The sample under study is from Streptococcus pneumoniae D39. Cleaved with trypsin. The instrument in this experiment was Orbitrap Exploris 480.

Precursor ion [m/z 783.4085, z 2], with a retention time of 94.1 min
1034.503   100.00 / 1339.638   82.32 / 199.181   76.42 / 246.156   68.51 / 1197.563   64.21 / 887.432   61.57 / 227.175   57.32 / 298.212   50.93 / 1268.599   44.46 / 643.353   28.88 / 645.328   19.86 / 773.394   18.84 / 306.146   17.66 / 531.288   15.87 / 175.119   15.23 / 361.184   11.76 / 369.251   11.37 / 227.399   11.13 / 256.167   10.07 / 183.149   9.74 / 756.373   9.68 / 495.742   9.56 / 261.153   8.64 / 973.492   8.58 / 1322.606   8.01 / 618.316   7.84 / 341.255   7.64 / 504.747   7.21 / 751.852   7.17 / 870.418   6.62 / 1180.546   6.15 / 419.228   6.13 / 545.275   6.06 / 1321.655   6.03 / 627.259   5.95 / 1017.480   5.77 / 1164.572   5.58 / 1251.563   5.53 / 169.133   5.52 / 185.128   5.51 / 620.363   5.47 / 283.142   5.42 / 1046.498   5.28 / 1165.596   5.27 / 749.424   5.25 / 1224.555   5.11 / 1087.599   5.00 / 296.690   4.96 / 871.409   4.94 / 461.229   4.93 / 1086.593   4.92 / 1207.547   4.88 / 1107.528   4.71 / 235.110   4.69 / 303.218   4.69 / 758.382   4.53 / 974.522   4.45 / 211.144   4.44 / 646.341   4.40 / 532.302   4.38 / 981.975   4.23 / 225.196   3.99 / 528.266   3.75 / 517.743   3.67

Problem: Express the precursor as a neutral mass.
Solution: Mass (neutral) 1564.802 Da, computed as (m/z − 1.00728) × 2.

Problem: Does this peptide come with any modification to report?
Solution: Modifications to report: none.

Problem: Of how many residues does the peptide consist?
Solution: The peptide is 14 residues long.

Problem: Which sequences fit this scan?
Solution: LIAAYFNQNGIDAR 99%

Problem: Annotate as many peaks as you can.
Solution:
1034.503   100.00 y9 / 1339.638   82.32 y12 / 199.181   76.42 a2 / 246.156   68.51 y2 / 1197.563   64.21 y10 / 887.432   61.57 y8 / 227.175   57.32 b2 / 298.212   50.93 b3 / 1268.599   44.46 y11 / 643.353   28.88 none / 645.328   19.86 y6 / 773.394   18.84 y7 / 306.146   17.66 int AAY / 531.288   15.87 y5 / 175.119   15.23 y1 / 361.184   11.76 y3 / 369.251   11.37 b4 / 227.399   11.13 none / 256.167   10.07 int IAA / 183.149   9.74 none / 756.373   9.68 none / 495.742   9.56 none / 261.153   8.64 none / 973.492   8.58 none / 1322.606   8.01 y12-NH3 / 618.316   7.84 none / 341.255   7.64 a4 / 504.747   7.21 none / 751.852   7.17 none / 870.418   6.62 none / 1180.546   6.15 y10-NH3 / 419.228   6.13 int IAAY / 545.275   6.06 none / 1321.655   6.03 none / 627.259   5.95 none / 1017.480   5.77 y9-NH3 / 1164.572   5.58 none / 1251.563   5.53 none / 169.133   5.52 none / 185.128   5.51 int IA / 620.363   5.47 none / 283.142   5.42 none / 1046.498   5.28 none / 1165.596   5.27 none / 749.424   5.25 none / 1224.555   5.11 none / 1087.599   5.00 none / 296.690   4.96 none / 871.409   4.94 none / 461.229   4.93 none / 1086.593   4.92 none / 1207.547   4.88 none / 1107.528   4.71 none / 235.110   4.69 none / 303.218   4.69 none / 758.382   4.53 none / 974.522   4.45 none / 211.144   4.44 none / 646.341   4.40 none / 532.302   4.38 none / 981.975   4.23 none / 225.196   3.99 none / 528.266   3.75 none / 517.743   3.67 none

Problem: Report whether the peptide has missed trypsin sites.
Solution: Zero.

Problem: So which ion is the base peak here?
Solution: The peak at m/z 1034.503 is the ion y9, which here means the last 9 residues (FNQNGIDAR), charge 1+.

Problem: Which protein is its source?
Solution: Aspartokinase (SPD_0377, A0A0H2ZN74), residues 126 to 139.

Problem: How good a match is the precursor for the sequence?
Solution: The calculated m/z is 783.4072, so the error is +1.7 ppm.